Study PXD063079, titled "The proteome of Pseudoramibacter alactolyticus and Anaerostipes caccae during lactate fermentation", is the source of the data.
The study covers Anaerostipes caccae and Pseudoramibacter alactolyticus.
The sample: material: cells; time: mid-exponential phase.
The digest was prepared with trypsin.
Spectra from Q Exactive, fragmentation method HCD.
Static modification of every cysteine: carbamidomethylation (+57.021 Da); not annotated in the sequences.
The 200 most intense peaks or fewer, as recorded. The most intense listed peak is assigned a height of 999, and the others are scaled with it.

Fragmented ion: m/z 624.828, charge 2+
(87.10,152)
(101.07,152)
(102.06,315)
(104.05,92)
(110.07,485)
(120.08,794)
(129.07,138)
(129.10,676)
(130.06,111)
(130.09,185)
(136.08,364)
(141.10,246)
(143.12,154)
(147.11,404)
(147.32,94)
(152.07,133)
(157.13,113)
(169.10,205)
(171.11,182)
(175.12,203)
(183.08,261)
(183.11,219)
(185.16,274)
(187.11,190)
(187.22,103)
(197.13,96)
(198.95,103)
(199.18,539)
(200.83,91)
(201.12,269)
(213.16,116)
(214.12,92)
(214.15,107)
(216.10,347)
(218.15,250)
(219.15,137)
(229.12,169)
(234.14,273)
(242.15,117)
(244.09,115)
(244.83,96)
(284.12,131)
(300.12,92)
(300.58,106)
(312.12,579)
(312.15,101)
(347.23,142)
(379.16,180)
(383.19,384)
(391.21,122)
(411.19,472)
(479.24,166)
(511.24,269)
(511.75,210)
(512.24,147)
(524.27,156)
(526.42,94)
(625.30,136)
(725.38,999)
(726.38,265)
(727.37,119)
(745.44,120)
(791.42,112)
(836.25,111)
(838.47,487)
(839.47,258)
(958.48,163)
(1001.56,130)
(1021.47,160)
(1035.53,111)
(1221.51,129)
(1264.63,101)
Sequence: (-17.03)-QAEVISQYLSK
Confidence: 99%
Molecular formula: C56H89N13O19 | Calculated mass: 1247.6398 Da | Bonds covered: 7 of 10 | From protein: Single-stranded DNA-binding protein (HMP0721_1845, E6MIL0) | Location: 55-65 | Protein's organism: Pseudoramibacter alactolyticus | Order taken from the database: Q1-A2, S6-Y8
Ions assigned:
ion	m/z
imm(Q)	101.07
imm(E)	102.06
y1-H2O	129.10
y1-NH3	130.09
imm(Y)	136.08
y1	147.11
b2	183.08
y2	234.14
a3	284.12
b3	312.12
y3	347.23
int. SQY	379.16
a4	383.19
b4	411.19
b5	524.27
y6	725.38
y6 isotope	726.38
y7	838.47
y7 isotope	839.47